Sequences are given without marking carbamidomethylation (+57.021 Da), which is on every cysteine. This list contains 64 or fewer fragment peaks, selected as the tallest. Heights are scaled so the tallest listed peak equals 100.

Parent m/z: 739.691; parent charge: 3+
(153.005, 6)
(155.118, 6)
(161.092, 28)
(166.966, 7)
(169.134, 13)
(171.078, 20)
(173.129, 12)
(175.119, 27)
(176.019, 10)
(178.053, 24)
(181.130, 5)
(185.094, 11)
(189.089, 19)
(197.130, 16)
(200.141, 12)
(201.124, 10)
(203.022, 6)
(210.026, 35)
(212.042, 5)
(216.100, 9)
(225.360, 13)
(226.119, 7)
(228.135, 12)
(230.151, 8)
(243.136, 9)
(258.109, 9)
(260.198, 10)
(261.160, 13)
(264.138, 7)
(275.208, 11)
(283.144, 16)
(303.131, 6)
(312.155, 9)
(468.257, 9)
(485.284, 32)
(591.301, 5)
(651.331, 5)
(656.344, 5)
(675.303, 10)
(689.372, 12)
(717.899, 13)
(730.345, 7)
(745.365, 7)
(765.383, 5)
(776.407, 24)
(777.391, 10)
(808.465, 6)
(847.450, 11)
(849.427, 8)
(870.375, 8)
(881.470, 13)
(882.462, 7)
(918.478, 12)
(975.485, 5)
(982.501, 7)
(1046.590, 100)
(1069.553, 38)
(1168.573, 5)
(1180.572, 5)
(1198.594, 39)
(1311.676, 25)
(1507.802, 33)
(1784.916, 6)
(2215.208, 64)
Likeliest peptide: TSTSSMDPVIESTGSSFLDKK - 0.90
Mods: none; Monoisotopic mass: 2216.0518 Da; Backbone bonds with an ion: 7 of 20; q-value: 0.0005; Protein match: Ribosome assembly protein 1 (RIA1, P53893); Position in protein: 813-833; Order not shown by the fragments: T1-S2, T3-D7, P8-V9, S12-T13, G14-D19
What each peak is:
(153.005, 6) ?
(155.118, 6) ?
(161.092, 28) a2
(166.966, 7) ?
(169.134, 13) ?
(171.078, 20) b2-H2O
(173.129, 12) ?
(175.119, 27) ?
(176.019, 10) ?
(178.053, 24) ?
(181.130, 5) ?
(185.094, 11) ?
(189.089, 19) b2
(197.130, 16) ?
(200.141, 12) ?
(201.124, 10) ?
(203.022, 6) ?
(210.026, 35) ?
(212.042, 5) ?
(216.100, 9) ?
(225.360, 13) ?
(226.119, 7) ?
(228.135, 12) ?
(230.151, 8) ?
(243.136, 9) ?
(258.109, 9) ?
(260.198, 10) ?
(261.160, 13) ?
(264.138, 7) ?
(275.208, 11) y2
(283.144, 16) ?
(303.131, 6) ?
(312.155, 9) int. DPV
(468.257, 9) ?
(485.284, 32) ?
(591.301, 5) ?
(651.331, 5) ?
(656.344, 5) y12++
(675.303, 10) ?
(689.372, 12) ?
(717.899, 13) ?
(730.345, 7) ?
(745.365, 7) ?
(765.383, 5) ?
(776.407, 24) ?
(777.391, 10) ?
(808.465, 6) ?
(847.450, 11) ?
(849.427, 8) ?
(870.375, 8) ?
(881.470, 13) y8
(882.462, 7) ?
(918.478, 12) ?
(975.485, 5) ?
(982.501, 7) ?
(1046.590, 100) ?
(1069.553, 38) y10
(1168.573, 5) ?
(1180.572, 5) ?
(1198.594, 39) y11
(1311.676, 25) y12
(1507.802, 33) y14
(1784.916, 6) ?
(2215.208, 64) ?

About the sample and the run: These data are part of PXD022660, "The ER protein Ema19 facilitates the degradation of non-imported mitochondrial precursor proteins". Species listed for the study: Chlamydomonas reinhardtii and Saccharomyces cerevisiae. Conditions of this sample: material: cell lysate; medium: full medium with 2% glucose; extract: GFP-Trap co-immunoprecipitation, on-bead tryptic digest. The proteins were cleaved with trypsin. The mass spectrometer used for acquisition was Q Exactive HF. The peak lists were processed by MaxQuant, which moves fragments of known charge to their 1+ m/z.